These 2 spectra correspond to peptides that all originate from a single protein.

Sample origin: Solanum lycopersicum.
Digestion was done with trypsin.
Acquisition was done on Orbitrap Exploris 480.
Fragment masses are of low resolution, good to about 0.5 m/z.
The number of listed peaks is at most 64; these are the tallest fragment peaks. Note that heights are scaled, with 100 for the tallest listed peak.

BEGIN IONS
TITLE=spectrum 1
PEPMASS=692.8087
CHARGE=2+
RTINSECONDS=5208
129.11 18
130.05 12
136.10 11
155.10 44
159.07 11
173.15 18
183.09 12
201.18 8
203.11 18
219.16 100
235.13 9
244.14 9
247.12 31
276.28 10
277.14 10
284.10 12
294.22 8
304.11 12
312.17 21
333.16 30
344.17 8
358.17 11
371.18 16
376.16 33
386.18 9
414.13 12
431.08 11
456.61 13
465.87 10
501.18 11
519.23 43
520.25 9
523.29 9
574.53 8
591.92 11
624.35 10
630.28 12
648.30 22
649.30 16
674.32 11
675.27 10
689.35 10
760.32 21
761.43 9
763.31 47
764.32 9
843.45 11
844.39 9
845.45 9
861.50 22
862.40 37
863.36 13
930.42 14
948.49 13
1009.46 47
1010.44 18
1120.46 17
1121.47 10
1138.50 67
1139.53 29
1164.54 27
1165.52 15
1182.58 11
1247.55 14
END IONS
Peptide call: M(ox)VEFVDEWGEK
ID confidence: 99%
Ion assignments: y1-H2O (129.11), W immonium (159.07), a2 (219.16), b2 (247.12), y2 (276.28), y3 (333.16), b3-H2O (358.17), b3 (376.16), y4 (519.23), y4 13C (520.25), b4 (523.29), y5-H2O (630.28), y5 (648.30), y6 (763.31), y6 13C (764.32), y7 (862.40), y7 13C (863.36), y8 (1009.46), y8 13C (1010.44), y9-H2O (1120.46), y9 (1138.50), y9 13C (1139.53)

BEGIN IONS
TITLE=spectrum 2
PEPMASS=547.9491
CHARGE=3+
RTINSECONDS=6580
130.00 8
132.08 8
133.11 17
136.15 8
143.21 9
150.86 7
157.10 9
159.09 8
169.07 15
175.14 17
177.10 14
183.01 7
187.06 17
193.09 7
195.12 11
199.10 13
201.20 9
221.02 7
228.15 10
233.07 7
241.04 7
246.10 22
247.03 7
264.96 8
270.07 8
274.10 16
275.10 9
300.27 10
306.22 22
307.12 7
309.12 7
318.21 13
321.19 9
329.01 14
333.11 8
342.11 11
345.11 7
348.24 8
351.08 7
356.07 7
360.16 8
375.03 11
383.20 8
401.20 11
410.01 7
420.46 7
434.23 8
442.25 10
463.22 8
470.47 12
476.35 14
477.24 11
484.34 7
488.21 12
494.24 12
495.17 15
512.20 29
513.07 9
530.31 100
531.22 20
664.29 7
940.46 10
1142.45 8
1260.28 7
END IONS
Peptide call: SWLLTTYLDKDMR
ID confidence: 99%
Ion assignments: Y immonium (136.15), y1-H2O (157.10), W immonium (159.09), y1 (175.14), a2 (246.10), b2 (274.10), y2 (306.22), y5 (664.29), y7 (940.46), y9 (1142.45)

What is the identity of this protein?
Plastid lipid-associated protein/fibrillin conserved domain-containing protein (LOC101266439, A0A3Q7HRQ8).

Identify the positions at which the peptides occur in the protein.
MVEFVDEWGEK (69-79), SWLLTTYLDKDMR (312-324).

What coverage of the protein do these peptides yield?
24 out of 344 residues (7%).